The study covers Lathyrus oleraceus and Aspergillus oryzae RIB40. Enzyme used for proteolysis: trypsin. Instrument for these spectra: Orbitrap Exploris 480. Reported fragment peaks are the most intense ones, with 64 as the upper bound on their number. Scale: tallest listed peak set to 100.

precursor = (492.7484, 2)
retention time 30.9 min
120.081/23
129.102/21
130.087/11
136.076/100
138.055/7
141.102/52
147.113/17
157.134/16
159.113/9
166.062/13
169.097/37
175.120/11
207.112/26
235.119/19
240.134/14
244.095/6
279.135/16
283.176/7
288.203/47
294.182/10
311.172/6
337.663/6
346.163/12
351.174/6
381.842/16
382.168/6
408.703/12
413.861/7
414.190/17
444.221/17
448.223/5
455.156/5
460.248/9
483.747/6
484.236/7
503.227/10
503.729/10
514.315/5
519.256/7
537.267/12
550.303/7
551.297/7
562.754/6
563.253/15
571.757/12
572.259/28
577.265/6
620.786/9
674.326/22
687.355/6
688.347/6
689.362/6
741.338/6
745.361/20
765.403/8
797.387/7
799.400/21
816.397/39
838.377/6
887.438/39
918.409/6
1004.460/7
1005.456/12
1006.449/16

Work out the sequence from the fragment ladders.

Given a precursor m/z of 492.7484 and a charge of 2+, the neutral mass equals 983.482 Da.

y series from the C-terminal end, starting value H2O + H+ (19.018):
y1 147.113: +128.095 = K
y2 294.182: +147.069 = F
y4 537.267: +243.085 = a gap, perhaps D + Q, or E + N, or G + W
y5 674.326: +137.059 = H
y6 745.361: +71.035 = A
y7 816.397: +71.036 = A
y8 887.438: +71.041 = A
Mass difference, last y ion to MH+: 97.05 = P

b ladder, starting at 1.007 for a proton, read from the N-terminus:
b2 169.097: +168.090 = a gap, perhaps A + P
b3 240.134: +71.037 = A
b4 311.172: +71.038 = A
b5 448.223: +137.051 = H
b6 577.265: +129.042 = E
b8 838.377: +261.112 = a gap, perhaps F + N
Mass difference, last b ion to MH+ minus H2O: 128.10 = K

Given the precursor mass, the b ion at 577.265 and the y ion at 294.182 break bonds that are 114.05 apart: N

So the match is PAAAHENFK, and its mass works out to 983.482 Da.

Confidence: near certain
Ion assignments:
147.113 y1
294.182 y2
537.267 y4
674.326 y5
337.663 y5++
745.361 y6
816.397 y7
408.703 y7++
887.438 y8
444.221 y8++
169.097 b2
240.134 b3
311.172 b4
448.223 b5
577.265 b6
346.163 b7++
838.377 b8
129.102 y1-H2O
130.087 y1-NH3
519.256 y4-H2O
141.102 a2
283.176 a4
483.747 parent-H2O++
484.236 parent-NH3++
244.095 internal-EN
120.081 F immonium